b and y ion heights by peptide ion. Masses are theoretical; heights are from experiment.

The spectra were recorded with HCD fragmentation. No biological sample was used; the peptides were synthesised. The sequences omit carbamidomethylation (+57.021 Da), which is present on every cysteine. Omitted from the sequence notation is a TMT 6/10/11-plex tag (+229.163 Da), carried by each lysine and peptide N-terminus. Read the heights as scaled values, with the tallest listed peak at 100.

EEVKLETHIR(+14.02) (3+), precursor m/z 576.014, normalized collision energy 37
189.135(100) y1+
644.382(64) b7++
712.911(58) b8++
593.858(55) b6++
472.794(19) b4++
488.255(19) b2+
359.213(16) b1+
540.325(16) y4+
619.893(15) y8++
684.414(15) y9++
529.337(13) b5++
302.219(11) y2+
769.453(10) b9++
782.452(9) y6+
669.368(8) y5+
587.324(7) b3+
439.278(4) y3+

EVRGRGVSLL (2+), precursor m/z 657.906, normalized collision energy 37
478.804(100) y9++
592.359(59) b9++
359.213(40) b1+
414.256(30) b5++
535.817(23) b8++
701.430(20) y7+
614.382(15) b3+
956.600(12) y9+
245.186(9) y2+
442.767(9) b6++
458.281(8) b2+
492.301(7) b7++
644.409(7) y6+
132.102(5) y1+
671.404(4) b4+
332.218(3) y3+
429.269(2) y8++
857.532(2) y8+
431.286(1) y4+
827.505(1) b5+

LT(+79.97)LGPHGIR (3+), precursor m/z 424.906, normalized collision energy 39
345.224(100) y3+
482.283(79) y4+
241.645(51) y4++
175.119(47) y1+
636.358(38) y6+
343.254(27) b1+
290.172(20) y5++
579.336(20) y5+
318.682(13) y6++
637.352(11) b3+
288.203(5) y2+

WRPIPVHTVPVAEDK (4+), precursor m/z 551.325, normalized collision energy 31
691.382(100) y4+
658.395(91) b9++
444.255(78) y6++
608.861(73) b8++
376.276(57) y1+
558.337(49) b7++
620.345(47) y3+
491.303(42) y2+
887.504(41) y6+
406.243(29) b8+++
511.966(18) y12+++
790.451(16) y5+
439.266(14) b9+++
372.561(13) b7+++
489.808(11) b6++
471.617(10) b10+++
756.456(10) b11++
791.975(10) b12++
504.640(6) b11+++
978.609(6) b6+
528.319(5) b12+++
346.195(3) y4++
612.843(3) y9++
706.922(3) b10++
246.155(1) y2++
286.679(1) b2++
493.790(1) y7++
571.333(1) b13+++
767.446(1) y12++
782.487(1) b4+

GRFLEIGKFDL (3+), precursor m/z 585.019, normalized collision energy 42
416.748(100) b5++
808.477(78) y5+
222.150(57) b2++
832.488(40) b5+
921.561(24) y6+
1002.593(24) b7+
247.129(16) y2+
132.102(15) y1+
352.226(15) b4++
443.293(15) b2+
501.800(15) b7++
295.684(13) b3++
751.455(12) y4+
1050.603(12) y7+
473.290(10) b6++
590.361(7) b3+
287.192(6) b1+
680.429(6) b8++
703.445(6) b4+
945.572(6) b6+
1163.687(3) y8+

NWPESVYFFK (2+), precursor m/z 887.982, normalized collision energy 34
344.213(100) b1+
530.292(72) b2+
1245.672(69) y8+
833.476(37) y4+
376.276(31) y1+
523.344(31) y2+
670.413(28) y3+
942.488(21) b6+
843.420(16) b5+
1019.576(14) y6+
1105.552(13) b7+
756.388(12) b4+
1252.620(10) b8+
1431.751(10) y9+
932.544(9) y5+
716.379(5) y9++
1148.619(5) y7+
1399.688(2) b9+

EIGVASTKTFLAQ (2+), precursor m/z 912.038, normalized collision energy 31
839.003(100) b12++
803.484(83) b11++
746.942(46) b10++
359.213(29) b1+
472.297(21) b2+
673.408(19) b9++
628.387(18) b4+
732.935(15) y12++
529.318(14) b3+
1195.688(13) y9+
622.884(12) b8++
699.424(12) b5+
1351.778(11) y11+
147.076(9) y1+
1124.651(8) y8+
786.456(6) b6+
1464.862(6) y12+
936.572(5) y6+
1037.619(4) y7+
218.114(3) y2+
887.504(3) b7+
1294.757(2) y10+

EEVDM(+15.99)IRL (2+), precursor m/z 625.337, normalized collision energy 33
702.351(100) b4+
548.323(32) y4+
488.255(21) b2+
559.789(21) b7++
359.213(17) b1+
587.324(15) b3+
849.386(15) b5+
401.287(8) y3+
288.203(5) y2+
762.418(5) y6+
962.470(4) b6+
663.349(3) y5+
891.460(3) y7+
132.102(2) y1+

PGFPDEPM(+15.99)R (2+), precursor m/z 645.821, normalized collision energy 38
743.393(100) b5+
531.313(57) b3+
872.435(48) b6+
175.119(38) y1+
548.250(20) y4+
419.207(19) y3+
384.244(17) b2+
760.329(3) y6+
327.223(2) b1+
628.366(2) b4+
969.488(2) b7+
1116.523(2) b8+
907.398(1) y7+

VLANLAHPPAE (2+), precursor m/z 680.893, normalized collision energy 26
413.203(100) y4+
948.583(40) b7+
811.524(29) b6+
474.795(15) b7++
740.487(7) b5+
316.150(6) y3+
523.321(6) b8++
607.366(6) b10++
550.262(4) y5+
329.239(3) b1+
627.403(3) b4+
442.323(2) b2+
513.360(2) b3+
1032.547(1) y10+